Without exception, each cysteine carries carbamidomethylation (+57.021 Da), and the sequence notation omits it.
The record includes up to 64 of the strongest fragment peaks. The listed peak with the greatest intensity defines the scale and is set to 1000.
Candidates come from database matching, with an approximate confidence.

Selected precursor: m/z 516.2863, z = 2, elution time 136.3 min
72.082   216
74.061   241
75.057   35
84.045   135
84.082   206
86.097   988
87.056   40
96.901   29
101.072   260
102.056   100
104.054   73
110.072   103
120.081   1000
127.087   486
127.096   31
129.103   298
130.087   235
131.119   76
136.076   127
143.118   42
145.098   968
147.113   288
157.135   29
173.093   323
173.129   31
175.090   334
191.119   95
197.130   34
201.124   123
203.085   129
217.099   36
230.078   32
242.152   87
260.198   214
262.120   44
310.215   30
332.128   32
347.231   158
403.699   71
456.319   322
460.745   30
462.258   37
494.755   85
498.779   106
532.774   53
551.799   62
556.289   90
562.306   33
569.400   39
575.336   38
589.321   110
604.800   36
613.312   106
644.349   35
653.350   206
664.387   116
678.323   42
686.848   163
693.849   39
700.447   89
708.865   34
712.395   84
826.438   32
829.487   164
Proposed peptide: AMEMIPVLK (99%)
PTMs: none
Elemental formula: C46H82N10O12S2
Precursor mass error: +2.5 ppm
Explained intensity: 39%
Organism: Mus musculus
Cleavage: one end was not made by the enzyme
Order not shown by the fragments: A1-M2, P6-V7
Peak assignments: imm. V at 72.082, imm. E-H2O at 84.045, imm. K-NH3 at 84.082, imm. L/I at 86.097, imm. E at 102.056, imm. M at 104.054, y1-H2O at 129.103, y1-NH3 at 130.087, y1 at 147.113, a2 at 175.090, b2 at 203.085, y2 at 260.198, int. IPV at 310.215, b3 at 332.128, y4 at 456.319, y5 at 569.400, y6 at 700.447, y7 at 829.487

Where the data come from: The sample is from Mus musculus. Sample conditions: material: primary hepatocytes; genotype: liver-specific Cluh knockout. The sample was digested using trypsin. Fragment spectra were generated by HCD and measured on Q Exactive.